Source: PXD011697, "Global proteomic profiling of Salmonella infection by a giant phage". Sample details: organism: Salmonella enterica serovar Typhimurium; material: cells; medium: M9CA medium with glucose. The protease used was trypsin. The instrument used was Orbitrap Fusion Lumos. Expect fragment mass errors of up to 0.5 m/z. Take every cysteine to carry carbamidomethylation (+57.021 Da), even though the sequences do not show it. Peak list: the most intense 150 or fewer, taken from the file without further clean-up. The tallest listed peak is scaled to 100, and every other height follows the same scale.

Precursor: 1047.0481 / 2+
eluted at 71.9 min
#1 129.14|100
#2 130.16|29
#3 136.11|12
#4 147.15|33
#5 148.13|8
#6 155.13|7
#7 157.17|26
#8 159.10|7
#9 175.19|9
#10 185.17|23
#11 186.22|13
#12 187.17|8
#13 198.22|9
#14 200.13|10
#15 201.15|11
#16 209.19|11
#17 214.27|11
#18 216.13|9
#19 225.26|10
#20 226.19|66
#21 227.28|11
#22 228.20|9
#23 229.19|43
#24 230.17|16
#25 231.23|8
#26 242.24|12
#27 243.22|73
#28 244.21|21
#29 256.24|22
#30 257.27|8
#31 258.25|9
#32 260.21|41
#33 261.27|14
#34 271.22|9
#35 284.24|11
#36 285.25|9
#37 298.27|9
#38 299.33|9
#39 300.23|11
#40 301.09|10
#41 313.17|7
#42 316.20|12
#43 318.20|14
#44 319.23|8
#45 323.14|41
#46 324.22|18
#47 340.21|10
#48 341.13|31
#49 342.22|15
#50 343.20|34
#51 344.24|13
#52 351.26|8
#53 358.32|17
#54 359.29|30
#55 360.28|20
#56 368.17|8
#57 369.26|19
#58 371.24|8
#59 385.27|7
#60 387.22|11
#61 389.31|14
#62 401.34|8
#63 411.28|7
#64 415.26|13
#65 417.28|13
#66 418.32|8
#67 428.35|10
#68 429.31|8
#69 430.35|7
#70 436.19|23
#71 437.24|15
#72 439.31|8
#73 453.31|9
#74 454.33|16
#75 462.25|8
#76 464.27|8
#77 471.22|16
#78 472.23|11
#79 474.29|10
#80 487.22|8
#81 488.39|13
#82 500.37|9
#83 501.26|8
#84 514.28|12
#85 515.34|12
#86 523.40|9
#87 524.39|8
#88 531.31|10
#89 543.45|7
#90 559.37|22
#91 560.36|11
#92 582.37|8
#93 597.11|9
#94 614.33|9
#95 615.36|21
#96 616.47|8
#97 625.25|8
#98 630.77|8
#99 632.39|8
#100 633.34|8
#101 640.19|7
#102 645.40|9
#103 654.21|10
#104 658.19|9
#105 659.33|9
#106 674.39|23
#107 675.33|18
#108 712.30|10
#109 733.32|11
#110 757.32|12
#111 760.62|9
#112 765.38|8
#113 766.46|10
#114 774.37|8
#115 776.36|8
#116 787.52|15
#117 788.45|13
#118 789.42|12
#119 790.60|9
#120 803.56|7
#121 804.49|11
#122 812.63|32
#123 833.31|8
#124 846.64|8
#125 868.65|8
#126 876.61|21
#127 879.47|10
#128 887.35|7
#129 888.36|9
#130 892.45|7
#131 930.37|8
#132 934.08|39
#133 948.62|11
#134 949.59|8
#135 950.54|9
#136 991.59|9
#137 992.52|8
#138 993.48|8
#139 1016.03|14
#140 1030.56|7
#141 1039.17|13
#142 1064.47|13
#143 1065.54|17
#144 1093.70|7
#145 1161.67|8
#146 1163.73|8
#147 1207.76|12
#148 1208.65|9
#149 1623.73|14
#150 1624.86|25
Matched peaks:
y1 147.15
y2 260.21
y3 359.29
y4 488.39
y5 559.37
y6 674.39
y7 787.52
y9 991.59
b2 229.19
b3 343.20
b4 471.22
b6 625.25
b7 788.45
b8 887.35
y1-18 129.14
y2-18 242.24
y2-17 243.22
y3-18 341.13
b4-18 453.31
b4-17 454.33
a2 201.15
imm. Y 136.11
Top candidate: IDNKPGYVNTGFIDAEVLK
Estimated confidence: 0.65
Runners-up: LDNKPGYVNTGFIDAEVLK - 0.35
Precursor neutral mass: 2092.082 Da